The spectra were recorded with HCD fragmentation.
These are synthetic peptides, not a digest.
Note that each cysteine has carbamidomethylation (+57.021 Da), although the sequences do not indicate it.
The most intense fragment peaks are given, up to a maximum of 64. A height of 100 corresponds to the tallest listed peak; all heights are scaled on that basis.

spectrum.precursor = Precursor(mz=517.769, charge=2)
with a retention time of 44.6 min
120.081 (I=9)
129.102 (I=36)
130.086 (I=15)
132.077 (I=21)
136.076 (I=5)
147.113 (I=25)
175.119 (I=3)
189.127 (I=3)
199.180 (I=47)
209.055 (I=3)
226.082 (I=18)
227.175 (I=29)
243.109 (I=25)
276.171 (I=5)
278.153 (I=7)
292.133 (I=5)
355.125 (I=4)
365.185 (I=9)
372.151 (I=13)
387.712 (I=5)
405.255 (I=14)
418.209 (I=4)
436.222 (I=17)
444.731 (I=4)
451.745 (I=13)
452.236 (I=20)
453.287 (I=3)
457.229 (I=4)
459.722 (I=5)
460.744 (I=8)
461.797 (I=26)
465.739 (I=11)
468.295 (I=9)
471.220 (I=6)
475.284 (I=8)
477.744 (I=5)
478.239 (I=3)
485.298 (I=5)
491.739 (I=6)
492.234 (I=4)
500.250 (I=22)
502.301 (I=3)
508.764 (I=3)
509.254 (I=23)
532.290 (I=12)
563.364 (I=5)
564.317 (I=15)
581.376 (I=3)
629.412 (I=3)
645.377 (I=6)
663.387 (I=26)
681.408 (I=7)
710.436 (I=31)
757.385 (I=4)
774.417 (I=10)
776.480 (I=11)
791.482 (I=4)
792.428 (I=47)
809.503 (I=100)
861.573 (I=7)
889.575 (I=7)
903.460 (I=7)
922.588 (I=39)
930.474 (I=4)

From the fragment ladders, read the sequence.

The precursor appears at m/z 517.769 with charge 2+; its neutral mass is 1033.523 Da.

The y ladder begins at 19.018 (water plus a proton) and is read from the C-terminus:
y1 147.113: +128.095 = K
y2 278.153: +131.040 = M
y3 365.185: +87.032 = S
y4 436.222: +71.037 = A
y5 564.317: +128.095 = K
y6 663.387: +99.070 = V
y7 792.428: +129.041 = E
Spacing between the final y ion and MH+: 242.10 = a gap (could be N + Q, in either order)

Take a proton (1.007) as the start and read the b series from the N-terminus:
b2 243.109: +242.102 = a gap (could be N + Q, in either order)
b3 372.151: +129.042 = E
b4 471.220: +99.069 = V
b 757.385: +286.165 = a gap (residues unknown)
Delta mass, final b ion to full peptide (MH+ minus water): 259.14 = a gap (could be K + M, in either order)

What the steps support is [gap 242.102]EVKASMK; they leave the rest open.

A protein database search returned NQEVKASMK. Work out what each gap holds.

242.102 = NQ (calculated 242.102)
Its calculated mass is 1033.523 Da, and the precursor gives 1033.523.

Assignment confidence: firm, 99%
Identified fragments:
y1-H2O	129.102
y1-NH3	130.086
y1	147.113
b2-NH3	226.082
b2	243.109
y2	278.153
b3-NH3	355.125
y3	365.185
b3	372.151
y7-H2O(2+)	387.712
y4-H2O	418.209
y4	436.222
y8-H2O(2+)	451.745
y8-NH3(2+)	452.236
y8(2+)	460.744
b4	471.220
parent-H2O(2+)	508.764
parent-NH3(2+)	509.254
y5	564.317
y6-H2O	645.377
y6	663.387
b7	757.385
y7-H2O	774.417
y7	792.428
y8-NH3	903.460